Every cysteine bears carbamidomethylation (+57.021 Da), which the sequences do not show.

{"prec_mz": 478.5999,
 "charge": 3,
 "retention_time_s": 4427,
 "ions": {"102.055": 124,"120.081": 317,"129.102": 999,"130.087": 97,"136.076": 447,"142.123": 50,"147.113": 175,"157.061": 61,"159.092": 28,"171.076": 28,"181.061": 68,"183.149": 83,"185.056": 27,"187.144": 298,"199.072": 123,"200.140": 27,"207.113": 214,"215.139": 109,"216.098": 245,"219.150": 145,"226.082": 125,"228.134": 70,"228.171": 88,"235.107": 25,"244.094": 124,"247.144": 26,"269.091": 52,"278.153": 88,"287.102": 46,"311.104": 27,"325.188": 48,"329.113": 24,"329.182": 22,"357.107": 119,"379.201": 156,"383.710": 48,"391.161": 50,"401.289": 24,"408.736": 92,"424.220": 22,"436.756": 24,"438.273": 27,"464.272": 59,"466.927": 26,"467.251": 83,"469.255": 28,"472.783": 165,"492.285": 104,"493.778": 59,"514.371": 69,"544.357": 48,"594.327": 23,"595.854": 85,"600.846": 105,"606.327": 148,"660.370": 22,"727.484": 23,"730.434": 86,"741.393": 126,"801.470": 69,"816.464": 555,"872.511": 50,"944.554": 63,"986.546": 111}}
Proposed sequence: NEFVKPINITMK, 99%
PTMs: none | Monoisotopic mass: 1432.7748 Da | Precursor mass error: +2.1 ppm | Matched intensity: 55% | Bond coverage: 10 of 11 | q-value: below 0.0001 | From protein: Ribonucleoside-diphosphate reductase (NEMVEDRAFT_v1g158066, A7RFW8) | Residues: 41-52 | Taxon: Nematostella vectensis | Measured neutral mass: 1432.778 Da
Annotation:
| m/z | ion |
|---|---|
| 102.055 | imm(E) |
| 120.081 | imm(F) |
| 129.102 | y1-H2O |
| 130.087 | y1-NH3 |
| 147.113 | y1 |
| 216.098 | a2 |
| 226.082 | b2-H2O |
| 244.094 | b2 |
| 278.153 | y2 |
| 325.188 | PIN internal |
| 329.182 | NIT internal |
| 379.201 | y3 |
| 391.161 | b3 |
| 408.736 | y7 2+ |
| 438.273 | PINI internal |
| 464.272 | y8-NH3 2+ |
| 472.783 | y8 2+ |
| 492.285 | y4 |
| 595.854 | y10 2+ |
| 606.327 | y5 |
| 660.370 | y11 2+ |
| 816.464 | y7 |
| 944.554 | y8 |
Another precursor seems to contribute: AYTINAAWQLRK (3+), giving b2 235.107, y4 544.357, y5 730.434, y6 801.470, y7 872.511, y8 986.546

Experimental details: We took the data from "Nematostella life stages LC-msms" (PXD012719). Sampled organism(s): Nematostella vectensis. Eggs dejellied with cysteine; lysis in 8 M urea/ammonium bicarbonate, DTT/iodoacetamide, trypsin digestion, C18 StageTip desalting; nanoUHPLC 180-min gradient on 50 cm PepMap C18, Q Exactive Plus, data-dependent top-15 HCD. The digestion used trypsin. Fragmented by HCD.